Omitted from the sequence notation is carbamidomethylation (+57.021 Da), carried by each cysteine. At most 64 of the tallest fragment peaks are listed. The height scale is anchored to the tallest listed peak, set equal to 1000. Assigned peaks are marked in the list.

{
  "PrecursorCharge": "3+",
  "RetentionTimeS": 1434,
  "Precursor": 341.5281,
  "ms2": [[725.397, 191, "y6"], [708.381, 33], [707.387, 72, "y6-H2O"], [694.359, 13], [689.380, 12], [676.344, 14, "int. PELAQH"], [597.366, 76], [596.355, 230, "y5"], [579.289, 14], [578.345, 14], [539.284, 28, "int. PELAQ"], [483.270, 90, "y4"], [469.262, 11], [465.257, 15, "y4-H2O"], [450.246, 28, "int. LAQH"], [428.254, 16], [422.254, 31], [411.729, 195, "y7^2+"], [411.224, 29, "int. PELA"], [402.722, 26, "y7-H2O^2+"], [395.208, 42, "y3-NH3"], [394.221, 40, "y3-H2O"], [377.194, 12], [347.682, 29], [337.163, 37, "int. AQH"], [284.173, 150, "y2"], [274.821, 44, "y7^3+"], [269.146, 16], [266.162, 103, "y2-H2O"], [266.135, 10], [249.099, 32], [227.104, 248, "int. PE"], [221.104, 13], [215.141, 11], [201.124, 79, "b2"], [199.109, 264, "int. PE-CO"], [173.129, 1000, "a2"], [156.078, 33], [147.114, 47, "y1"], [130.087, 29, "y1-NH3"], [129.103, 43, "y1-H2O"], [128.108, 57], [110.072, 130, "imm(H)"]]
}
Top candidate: SLPELAQHK, probability 0.99
Monoisotopic mass: 1021.5556 Da; Error: +6.7 ppm; Intensity explained: 88%; Backbone bonds with an ion: 6 of 8; Protein match: BLOC-1-related complex subunit 8 (BORCS8, Q96FH0); Taxon: Homo sapiens; Neutral mass: 1021.562 Da; Residues whose order the peaks leave open: S1-L2, A6-Q7

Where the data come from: Sample species: Homo sapiens. Digestion enzyme: trypsin. Fragment ions were generated by HCD.